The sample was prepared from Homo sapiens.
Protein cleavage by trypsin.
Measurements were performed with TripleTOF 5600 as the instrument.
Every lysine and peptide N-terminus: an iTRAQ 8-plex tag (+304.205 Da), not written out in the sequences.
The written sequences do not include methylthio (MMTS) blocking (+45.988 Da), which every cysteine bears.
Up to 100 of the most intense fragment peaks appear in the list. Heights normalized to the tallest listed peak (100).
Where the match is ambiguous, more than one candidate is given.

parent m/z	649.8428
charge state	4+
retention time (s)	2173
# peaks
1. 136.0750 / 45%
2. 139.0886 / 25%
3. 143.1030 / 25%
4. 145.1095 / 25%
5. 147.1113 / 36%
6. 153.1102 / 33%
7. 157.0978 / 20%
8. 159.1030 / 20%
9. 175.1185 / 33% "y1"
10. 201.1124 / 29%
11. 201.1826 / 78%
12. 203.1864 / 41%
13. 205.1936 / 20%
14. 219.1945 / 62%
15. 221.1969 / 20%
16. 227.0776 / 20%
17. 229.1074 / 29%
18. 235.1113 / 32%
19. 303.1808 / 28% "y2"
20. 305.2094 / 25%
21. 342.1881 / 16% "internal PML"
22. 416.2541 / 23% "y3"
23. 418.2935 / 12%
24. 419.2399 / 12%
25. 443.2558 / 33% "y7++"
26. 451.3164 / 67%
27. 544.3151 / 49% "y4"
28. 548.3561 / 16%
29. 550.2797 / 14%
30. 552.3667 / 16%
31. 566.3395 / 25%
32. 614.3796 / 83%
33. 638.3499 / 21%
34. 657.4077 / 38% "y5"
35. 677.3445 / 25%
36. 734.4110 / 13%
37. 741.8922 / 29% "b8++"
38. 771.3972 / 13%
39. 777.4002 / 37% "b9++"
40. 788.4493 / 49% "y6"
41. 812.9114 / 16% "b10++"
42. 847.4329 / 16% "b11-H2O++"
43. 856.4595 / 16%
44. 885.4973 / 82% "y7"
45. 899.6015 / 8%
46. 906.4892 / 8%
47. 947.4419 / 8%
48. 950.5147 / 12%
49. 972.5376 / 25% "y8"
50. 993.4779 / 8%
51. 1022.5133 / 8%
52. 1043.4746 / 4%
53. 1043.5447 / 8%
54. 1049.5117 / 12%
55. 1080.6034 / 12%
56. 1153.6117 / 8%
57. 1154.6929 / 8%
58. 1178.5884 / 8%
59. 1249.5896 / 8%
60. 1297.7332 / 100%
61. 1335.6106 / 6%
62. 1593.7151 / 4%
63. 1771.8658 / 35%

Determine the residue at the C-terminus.
Arginine (R)

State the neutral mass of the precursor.
2595.342 Da, the result of (m/z minus 1.00728) times 4.

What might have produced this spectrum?
GKEDEGEEAASPMLQIQR (99%)

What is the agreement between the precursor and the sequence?
A theoretical m/z of 649.8429 puts the error at -0.1 ppm.

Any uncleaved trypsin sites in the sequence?
missed=1; after K2.

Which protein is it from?
Cytoplasmic dynein 1 heavy chain 1 (DYNC1H1, Q14204), residues 2400 to 2417.

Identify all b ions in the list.
b8, b9 and b10.